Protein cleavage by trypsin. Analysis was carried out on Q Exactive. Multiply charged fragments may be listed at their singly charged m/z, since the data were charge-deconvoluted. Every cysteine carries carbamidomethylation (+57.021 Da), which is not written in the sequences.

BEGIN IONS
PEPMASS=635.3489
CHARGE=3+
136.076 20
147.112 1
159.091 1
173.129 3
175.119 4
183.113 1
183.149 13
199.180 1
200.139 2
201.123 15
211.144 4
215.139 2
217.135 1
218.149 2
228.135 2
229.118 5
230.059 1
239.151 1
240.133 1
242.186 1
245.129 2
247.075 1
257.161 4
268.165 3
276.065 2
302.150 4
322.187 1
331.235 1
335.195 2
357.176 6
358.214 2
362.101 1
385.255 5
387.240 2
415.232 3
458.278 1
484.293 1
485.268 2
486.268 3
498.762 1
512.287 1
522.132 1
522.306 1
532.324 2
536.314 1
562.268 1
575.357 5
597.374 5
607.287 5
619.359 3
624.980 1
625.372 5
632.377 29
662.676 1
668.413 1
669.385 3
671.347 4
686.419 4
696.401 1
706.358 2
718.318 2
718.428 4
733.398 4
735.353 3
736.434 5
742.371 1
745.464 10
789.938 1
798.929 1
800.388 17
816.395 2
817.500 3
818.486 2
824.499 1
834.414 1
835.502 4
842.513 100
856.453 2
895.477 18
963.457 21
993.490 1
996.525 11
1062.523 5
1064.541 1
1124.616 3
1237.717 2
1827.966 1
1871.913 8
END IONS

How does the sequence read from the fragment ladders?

A precursor at m/z 635.3489 with charge 3+ means a neutral mass of 1903.025 Da.

y-ion series, C-terminus onward, starting at 19.018 (water plus a proton):
y1 147.112: +128.094 = K
y2 218.149: +71.037 = A
y3 331.235: +113.086 = L/I
y5 575.357: +244.122 = a gap that fits F + P, or L/I + M (order open)
y6 632.377: +57.020 = G
y7 745.464: +113.087 = L/I
y8 842.513: +97.049 = P
From the last y ion up to MH+: 1061.52 = a gap, not read here

The b series is read from the N-terminus and starts from a proton (1.007):
b2 229.118: +228.111 = a gap that fits D + L/I, or E + V, or M + P (order open)
b3 357.176: +128.058 = Q
b4 485.268: +128.092 = K
b5 671.347: +186.079 = W
b6 800.388: +129.041 = E
b7 963.457: +163.069 = Y
b8 1062.523: +99.066 = V

Putting the steps together: [228.111]QKWEYVPLG[244.122]LAK. This is not a full sequence. Any L could be I.

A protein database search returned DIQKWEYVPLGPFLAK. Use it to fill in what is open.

228.111 Da is DI, whose residues add up to 228.111.
244.122 Da is PF, whose residues add up to 244.121.
Its calculated mass is 1903.024 Da, and the precursor gives 1903.025.

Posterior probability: 99%
Peaks accounted for:
ion	m/z
y1	147.112
y2	218.149
y3	331.235
y5	575.357
y6	632.377
y7	745.464
y8	842.513
b2	229.118
b3	357.176
b4	485.268
b5	671.347
b6	800.388
b7	963.457
b8	1062.523
y2-H2O	200.139
a2	201.123
internal PL-CO	183.149
internal PL	211.144
internal PF-CO	217.135
internal PF	245.129
internal QK	257.161
internal PLG	268.165
internal GPF	302.150
internal PFL	358.214
internal LGPF	415.232
internal PLGPF	512.287
internal KWEY	607.287
internal PLGPFL	625.372
immonium Y	136.076
immonium W	159.091